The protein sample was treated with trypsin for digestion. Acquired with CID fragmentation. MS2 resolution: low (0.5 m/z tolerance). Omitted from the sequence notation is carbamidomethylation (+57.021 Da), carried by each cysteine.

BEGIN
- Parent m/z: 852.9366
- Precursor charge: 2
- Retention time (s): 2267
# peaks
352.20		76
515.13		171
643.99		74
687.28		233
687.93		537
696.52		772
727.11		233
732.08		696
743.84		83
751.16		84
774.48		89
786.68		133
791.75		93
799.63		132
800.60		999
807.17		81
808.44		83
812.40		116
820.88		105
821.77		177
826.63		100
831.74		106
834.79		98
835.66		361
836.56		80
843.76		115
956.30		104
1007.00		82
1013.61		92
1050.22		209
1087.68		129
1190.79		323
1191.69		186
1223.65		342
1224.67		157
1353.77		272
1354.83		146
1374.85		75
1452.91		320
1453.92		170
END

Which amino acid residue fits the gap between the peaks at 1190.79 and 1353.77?
With a residue mass of 163.06, tyrosine (Y) matches the gap of 162.98.

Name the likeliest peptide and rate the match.
LEAPAPIDRNIYVM[+15.9949]S (99%)

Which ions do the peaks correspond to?
y3 +VM[+15.9949]S 352.20, y4 +Y 515.13, y8 1013.61, y10 +PI 1223.65, y12 2+ +PA 696.52, y13 2+ +A 732.08, b11 1190.79, b12 +Y 1353.77, b13 +V 1452.91, b13 2+ 727.11, b14 2+ +M[+15.9949] 800.60, y12-NH3 1374.85, prec-H2O 2+ 843.76, b11 M+1 1191.69, y10 M+1 1224.67, b12 M+1 1354.83, b13 M+1 1453.92

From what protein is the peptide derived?
Glutamine synthetase (glnA, P12425), residues 362 to 376.

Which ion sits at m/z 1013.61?
m/z 1013.61 is due to y8, that is, the last 8 residues (DRNIYVMS), charge 1+.